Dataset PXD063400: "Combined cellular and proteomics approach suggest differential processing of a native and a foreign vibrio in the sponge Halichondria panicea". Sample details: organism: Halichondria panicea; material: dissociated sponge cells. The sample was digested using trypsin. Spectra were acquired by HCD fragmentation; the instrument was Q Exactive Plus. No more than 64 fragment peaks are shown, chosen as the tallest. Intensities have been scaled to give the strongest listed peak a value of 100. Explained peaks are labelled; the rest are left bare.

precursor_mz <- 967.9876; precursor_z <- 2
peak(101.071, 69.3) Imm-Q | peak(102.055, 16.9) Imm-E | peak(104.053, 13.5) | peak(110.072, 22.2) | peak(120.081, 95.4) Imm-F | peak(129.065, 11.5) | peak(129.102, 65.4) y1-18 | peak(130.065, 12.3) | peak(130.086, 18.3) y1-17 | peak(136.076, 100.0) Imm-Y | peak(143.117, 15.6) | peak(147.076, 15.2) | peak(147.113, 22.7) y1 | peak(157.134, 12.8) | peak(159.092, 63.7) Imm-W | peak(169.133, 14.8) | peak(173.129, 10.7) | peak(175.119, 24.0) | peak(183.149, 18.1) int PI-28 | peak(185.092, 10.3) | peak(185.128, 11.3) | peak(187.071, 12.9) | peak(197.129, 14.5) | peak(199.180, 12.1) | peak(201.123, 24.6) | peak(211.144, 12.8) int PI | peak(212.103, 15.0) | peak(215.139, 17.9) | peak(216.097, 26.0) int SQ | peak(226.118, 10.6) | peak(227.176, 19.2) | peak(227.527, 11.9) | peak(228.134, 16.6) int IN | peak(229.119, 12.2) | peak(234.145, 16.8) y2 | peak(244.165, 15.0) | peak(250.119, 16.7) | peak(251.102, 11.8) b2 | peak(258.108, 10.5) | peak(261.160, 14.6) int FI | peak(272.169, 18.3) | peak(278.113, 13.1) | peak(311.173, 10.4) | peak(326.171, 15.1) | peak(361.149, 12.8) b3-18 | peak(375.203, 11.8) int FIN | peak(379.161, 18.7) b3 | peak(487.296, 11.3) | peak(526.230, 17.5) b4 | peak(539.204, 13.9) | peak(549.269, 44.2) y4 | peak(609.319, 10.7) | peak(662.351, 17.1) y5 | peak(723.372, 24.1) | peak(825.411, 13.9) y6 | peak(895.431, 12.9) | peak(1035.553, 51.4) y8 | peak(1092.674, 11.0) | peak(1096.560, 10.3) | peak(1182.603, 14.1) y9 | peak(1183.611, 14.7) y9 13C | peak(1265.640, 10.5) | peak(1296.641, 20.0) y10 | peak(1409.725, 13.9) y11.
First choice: YSQFINFPIYLWESK, secure, 99%
Molecular formula: C96H131N19O24
Precursor error: -0.4 ppm
Matched intensity: 61%
Measured neutral mass: 1933.961 Da
Order taken from the database: Y1-S2, P8-I9, W12-E13